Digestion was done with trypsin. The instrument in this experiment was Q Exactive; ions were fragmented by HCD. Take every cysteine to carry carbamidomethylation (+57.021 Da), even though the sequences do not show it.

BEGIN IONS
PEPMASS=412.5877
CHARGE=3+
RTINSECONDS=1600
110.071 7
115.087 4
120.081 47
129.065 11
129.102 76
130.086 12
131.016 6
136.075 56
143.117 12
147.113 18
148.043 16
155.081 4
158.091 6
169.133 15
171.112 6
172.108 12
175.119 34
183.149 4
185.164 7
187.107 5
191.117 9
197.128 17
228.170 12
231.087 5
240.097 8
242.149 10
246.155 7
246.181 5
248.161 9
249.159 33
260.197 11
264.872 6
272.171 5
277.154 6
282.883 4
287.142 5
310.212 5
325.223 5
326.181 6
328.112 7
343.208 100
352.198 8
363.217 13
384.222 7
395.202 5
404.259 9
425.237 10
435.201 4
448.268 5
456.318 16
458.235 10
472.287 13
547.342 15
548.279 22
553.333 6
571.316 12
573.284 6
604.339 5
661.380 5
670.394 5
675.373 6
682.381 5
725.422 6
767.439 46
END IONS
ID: AGIVKPVLDPAR
Confidence: 0.99
Formula: C56H98N16O15 | Calculated mass: 1234.7398 Da | Precursor mass error: +1.2 ppm | Share of listed intensity explained: 34% | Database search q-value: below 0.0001 | Observed mass: 1234.741 Da | Residues the ladder does not order: A1-G2
What each peak is: b2 = 129.07, y1-NH3 = 158.09, y3 2+ = 172.11, y1 = 175.12, b3 = 242.15, y2 = 246.16, y5-H2O 2+ = 277.15, internal PVL = 310.21, internal VKP = 325.22, y3-NH3 = 326.18, y3 = 343.21, y7 2+ = 384.22, internal PVLD = 425.24, y8 2+ = 448.27, y4 = 458.24, y5 = 571.32, y6 = 670.39, y7 = 767.44